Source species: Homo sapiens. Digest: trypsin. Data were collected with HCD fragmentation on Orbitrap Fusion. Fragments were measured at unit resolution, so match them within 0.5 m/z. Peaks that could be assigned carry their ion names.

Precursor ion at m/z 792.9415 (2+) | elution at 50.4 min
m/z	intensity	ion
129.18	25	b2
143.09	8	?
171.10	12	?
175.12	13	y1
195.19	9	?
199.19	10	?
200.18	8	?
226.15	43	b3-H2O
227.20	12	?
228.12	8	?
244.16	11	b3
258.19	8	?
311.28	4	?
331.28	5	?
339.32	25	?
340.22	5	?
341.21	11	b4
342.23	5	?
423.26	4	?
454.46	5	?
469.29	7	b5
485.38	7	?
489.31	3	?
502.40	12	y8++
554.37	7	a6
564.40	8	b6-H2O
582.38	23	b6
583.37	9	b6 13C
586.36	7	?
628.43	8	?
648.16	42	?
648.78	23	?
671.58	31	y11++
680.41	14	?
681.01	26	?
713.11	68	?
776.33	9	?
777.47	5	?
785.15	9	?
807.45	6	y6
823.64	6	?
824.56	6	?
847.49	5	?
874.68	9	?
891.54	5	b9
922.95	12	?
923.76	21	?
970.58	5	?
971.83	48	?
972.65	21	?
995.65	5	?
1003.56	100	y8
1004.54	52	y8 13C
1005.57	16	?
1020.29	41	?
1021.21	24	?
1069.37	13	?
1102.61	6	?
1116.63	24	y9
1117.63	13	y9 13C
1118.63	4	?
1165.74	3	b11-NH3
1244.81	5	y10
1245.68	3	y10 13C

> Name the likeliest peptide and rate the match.
AGDPKLPVLYQVER
Certainty: 0.99

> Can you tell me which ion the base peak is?
m/z 1003.56: y8, the last 8 residues (PVLYQVER), charge 1+.